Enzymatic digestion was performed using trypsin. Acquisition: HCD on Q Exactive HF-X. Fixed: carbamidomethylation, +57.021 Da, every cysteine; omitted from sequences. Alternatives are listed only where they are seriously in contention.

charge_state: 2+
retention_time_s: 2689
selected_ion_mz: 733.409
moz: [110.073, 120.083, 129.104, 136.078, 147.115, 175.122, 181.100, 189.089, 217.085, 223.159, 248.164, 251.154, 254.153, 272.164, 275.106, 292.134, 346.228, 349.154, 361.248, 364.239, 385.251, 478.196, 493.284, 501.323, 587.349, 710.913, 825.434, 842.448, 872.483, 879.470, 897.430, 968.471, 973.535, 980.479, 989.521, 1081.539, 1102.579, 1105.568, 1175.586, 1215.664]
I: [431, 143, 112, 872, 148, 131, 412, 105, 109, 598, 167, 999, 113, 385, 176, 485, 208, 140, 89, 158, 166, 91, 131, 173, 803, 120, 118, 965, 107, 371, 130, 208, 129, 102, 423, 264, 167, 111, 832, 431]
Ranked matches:
#1 HLLETGLDPELTK 0.99
Molecular formula: C65H108N16O22
Monoisotopic mass: 1464.7824 Da
Bonds covered: 8 of 12
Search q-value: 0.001
Termini: one end was not made by the enzyme
Marked peaks: immonium H at 110.073; y1-H2O at 129.104; y1 at 147.115; a2 at 223.159; y2 at 248.164; b2 at 251.154; internal TGL-H2O at 254.153; internal TGL at 272.164; b3-H2O at 346.228; y3 at 361.248; b3 at 364.239; b4 at 493.284; y5 at 587.349; y8 at 872.483; b8 at 879.470; y9 at 973.535; y10 at 1102.579; b10 at 1105.568; y11 at 1215.664